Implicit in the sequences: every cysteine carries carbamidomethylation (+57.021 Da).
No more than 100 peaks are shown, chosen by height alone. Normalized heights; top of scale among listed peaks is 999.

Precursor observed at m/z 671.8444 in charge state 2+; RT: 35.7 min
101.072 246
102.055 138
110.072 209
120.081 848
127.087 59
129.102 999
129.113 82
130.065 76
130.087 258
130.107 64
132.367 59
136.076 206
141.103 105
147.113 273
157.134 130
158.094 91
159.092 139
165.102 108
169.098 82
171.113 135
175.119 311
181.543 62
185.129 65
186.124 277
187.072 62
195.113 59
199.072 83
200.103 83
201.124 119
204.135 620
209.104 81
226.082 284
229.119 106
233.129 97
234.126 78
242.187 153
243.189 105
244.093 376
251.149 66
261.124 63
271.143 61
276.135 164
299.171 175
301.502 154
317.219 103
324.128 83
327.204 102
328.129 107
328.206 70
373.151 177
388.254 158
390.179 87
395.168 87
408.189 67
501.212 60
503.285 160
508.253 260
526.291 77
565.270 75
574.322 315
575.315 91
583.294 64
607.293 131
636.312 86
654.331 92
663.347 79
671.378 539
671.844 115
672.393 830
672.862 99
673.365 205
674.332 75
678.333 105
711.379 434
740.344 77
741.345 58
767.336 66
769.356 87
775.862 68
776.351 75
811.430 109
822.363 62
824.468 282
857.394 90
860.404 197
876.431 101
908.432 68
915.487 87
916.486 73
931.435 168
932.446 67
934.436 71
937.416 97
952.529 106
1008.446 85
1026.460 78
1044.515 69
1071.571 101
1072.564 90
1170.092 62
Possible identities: {"ENFQLHADALGK": "near certain"}
Modified residues: none | Formula: C59H91N17O19 | Theoretical neutral mass: 1341.6677 Da | Protein: Iron-siderophore ABC transporter substrate-binding protein (OGH68_16215, A0ABY6I7G3) | Protein's organism: Streptomyces peucetius | Observed mass: 1341.674 Da | Residues the ladder does not order: E1-N2
Assigned peaks: 101.07 = imm(Q) | 102.06 = a1 | 110.07 = imm(H) | 120.08 = imm(F) | 129.10 = y1-H2O | 130.09 = y1-NH3 | 147.11 = y1 | 186.12 = y2-H2O | 204.14 = y2 | 226.08 = b2-H2O | 244.09 = b2 | 317.22 = y3 | 324.13 = internal-HAD | 373.15 = b3-H2O | 388.25 = y4 | 390.18 = internal-NFQ | 395.17 = internal-HADA | 501.21 = b4-H2O | 503.29 = y5 | 574.32 = y6 | 671.84 = precursor^2 | 711.38 = y7 | 769.36 = b6 | 824.47 = y8 | 937.42 = b8-H2O | 952.53 = y9 | 1008.45 = b9-H2O | 1026.46 = b9

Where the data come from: The material is from Streptomyces peucetius subsp. caesius. Protease used: trypsin. The instrument was Q Exactive HF, and the fragmentation method was HCD.